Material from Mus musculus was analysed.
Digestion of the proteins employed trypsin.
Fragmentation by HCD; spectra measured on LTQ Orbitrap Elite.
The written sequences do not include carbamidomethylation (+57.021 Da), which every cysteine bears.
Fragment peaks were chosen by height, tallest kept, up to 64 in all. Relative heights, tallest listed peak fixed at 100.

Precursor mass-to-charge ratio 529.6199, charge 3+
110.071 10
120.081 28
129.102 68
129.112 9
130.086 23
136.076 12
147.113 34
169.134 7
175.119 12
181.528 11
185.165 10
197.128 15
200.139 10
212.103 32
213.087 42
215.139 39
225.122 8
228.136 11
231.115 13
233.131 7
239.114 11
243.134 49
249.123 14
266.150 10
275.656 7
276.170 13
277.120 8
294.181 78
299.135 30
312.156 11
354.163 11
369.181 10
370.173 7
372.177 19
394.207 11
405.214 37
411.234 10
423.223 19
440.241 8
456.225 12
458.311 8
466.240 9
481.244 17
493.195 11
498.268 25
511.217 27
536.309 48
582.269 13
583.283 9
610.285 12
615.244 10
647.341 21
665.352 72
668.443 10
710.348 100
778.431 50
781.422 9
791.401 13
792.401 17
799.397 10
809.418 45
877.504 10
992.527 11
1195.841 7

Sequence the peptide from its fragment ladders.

For the precursor at m/z 529.6199 in charge state 3+, the neutral mass is 1585.838 Da.

Beginning at water plus a proton (19.018), read the y ions from the C-terminus:
y1 147.113: +128.095 = K
y2 294.181: +147.068 = F
y3 423.223: +129.042 = E
y4 536.309: +113.086 = L/I
y5 665.352: +129.043 = E
y6 778.431: +113.079 = L/I
y7 877.504: +99.073 = V
y8 992.527: +115.023 = D
Gap between the last y ion and the whole peptide (MH+): 594.32 = residues not identified by this step

b series, reading in from the N-terminus, initial value a proton (1.007):
b2 200.139: +199.132 = possibly A + K (order not shown)
b4 411.234: +211.095 = possibly N + P (order not shown)
b5 498.268: +87.034 = S
b7 710.348: +212.080 = possibly D + P (order not shown)
b8 809.418: +99.070 = V

From b 498.268, y 992.527 and the neutral mass: 97.06 = P

Combined: [199.132 Da][211.095 Da]SPDVLELEFK. These steps give only the mass of each gap. Leu and Ile weigh the same, so both are written L.

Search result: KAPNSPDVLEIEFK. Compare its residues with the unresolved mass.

KA weighs 199.132, for the gap of 199.132.
PN weighs 211.096, for the gap of 211.095.
The peptide's calculated mass is 1585.835 Da.

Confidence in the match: secure, 99%
Ions assigned: 120.081 [Imm-F] | 129.102 [y1-H2O] | 130.086 [y1-NH3] | 147.113 [y1] | 200.139 [b2] | 212.103 [int PN] | 213.087 [int PD] | 215.139 [int LE-CO] | 225.122 [int LE-H2O] | 243.134 [int LE] | 249.123 [int EF-CO] | 276.170 [y2-H2O] | 277.120 [int EF] | 294.181 [y2] | 299.135 [int PNS] | 312.156 [int PDV] | 354.163 [int EIE-H2O] | 370.173 [int APNS] | 372.177 [int EIE] | 394.207 [b4-NH3] | 405.214 [b8²⁺] | 411.234 [b4] | 423.223 [y3] | 481.244 [b5-NH3] | 498.268 [b5] | 511.217 [int PNSPD] | 536.309 [y4] | 610.285 [int PNSPDV] | 647.341 [b12²⁺] | 665.352 [y5] | 710.348 [b7] | 778.431 [y6] | 781.422 [a8] | 791.401 [b8-H2O] | 809.418 [b8] | 877.504 [y7] | 992.527 [y8]